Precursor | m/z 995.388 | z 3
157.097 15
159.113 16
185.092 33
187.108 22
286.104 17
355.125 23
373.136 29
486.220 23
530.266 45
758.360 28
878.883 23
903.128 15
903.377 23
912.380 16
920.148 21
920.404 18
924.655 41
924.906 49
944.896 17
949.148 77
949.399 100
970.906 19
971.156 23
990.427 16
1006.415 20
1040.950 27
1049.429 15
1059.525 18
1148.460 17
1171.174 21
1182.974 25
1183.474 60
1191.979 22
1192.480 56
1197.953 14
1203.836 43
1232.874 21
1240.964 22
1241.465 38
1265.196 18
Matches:
1) DSTSLSS(ph)ESSSSSSESEEEDVGEYRPH	long shot
2) DSTSLSSESSSSSSES(ph)EEEDVGEYRPH	long shot
Explained peaks, taking the likeliest candidate:
157.097 15 none
159.113 16 none
185.092 33 none
187.108 22 none
286.104 17 b3-H2O
355.125 23 none
373.136 29 b4-H2O
486.220 23 b5-H2O
530.266 45 none
758.360 28 y6
878.883 23 none
903.128 15 none
903.377 23 none
912.380 16 none
920.148 21 none
920.404 18 none
924.655 41 none
924.906 49 none
944.896 17 none
949.148 77 none
949.399 100 none
970.906 19 none
971.156 23 none
990.427 16 none
1006.415 20 none
1040.950 27 none
1049.429 15 y19^2
1059.525 18 none
1148.460 17 y21-H3PO4^2
1171.174 21 none
1182.974 25 none
1183.474 60 none
1191.979 22 y22-H3PO4^2
1192.480 56 y22-H3PO4^2 M+1
1197.953 14 none
1203.836 43 none
1232.874 21 none
1240.964 22 y22^2
1241.465 38 y22^2 M+1
1265.196 18 none

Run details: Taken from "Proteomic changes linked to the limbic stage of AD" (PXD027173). Sample source (organism): Homo sapiens. Experimental condition: material: brain tissue, entorhinal cortex; clinical group: Alzheimer's disease (Braak stage III-IV); extract: Fe(III)-IMAC phosphopeptide enrichment. Digestion was done with trypsin. Acquisition details: instrument Q Exactive HF, fragmentation HCD.